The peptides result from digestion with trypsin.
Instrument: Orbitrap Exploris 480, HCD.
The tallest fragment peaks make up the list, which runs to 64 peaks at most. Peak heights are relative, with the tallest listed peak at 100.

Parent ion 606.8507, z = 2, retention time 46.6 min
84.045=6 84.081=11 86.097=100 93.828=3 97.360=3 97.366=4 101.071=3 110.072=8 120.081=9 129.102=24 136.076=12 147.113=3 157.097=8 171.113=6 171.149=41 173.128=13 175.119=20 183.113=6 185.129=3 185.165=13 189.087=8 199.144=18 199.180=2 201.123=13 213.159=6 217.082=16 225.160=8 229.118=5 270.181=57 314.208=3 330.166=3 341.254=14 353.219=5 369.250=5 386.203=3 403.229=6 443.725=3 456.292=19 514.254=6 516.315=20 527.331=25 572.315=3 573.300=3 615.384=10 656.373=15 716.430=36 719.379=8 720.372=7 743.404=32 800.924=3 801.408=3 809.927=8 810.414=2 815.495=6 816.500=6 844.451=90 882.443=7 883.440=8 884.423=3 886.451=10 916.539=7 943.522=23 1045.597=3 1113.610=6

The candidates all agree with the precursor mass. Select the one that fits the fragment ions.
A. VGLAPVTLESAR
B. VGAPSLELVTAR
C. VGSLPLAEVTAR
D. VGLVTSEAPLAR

Chosen: D (VGLVTSEAPLAR). Ion matches (b and y): 5 for A, 3 for B, 3 for C and 10 for D.

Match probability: 99%
Fragment assignments:
84.045	immonium E-18
86.097	immonium L/I
129.102	a2
157.097	b2
171.113	internal GL
173.128	internal VT-28
175.119	y1
183.113	internal VT-18
185.129	internal LA
185.165	internal LV-28
189.087	internal TS
201.123	internal VT
213.159	internal LV
217.082	internal SE
270.181	b3
314.208	internal LVT
341.254	a4
353.219	internal APLA
369.250	b4
456.292	y4
527.331	y5
656.373	y6
743.404	y7
844.451	y8
943.522	y9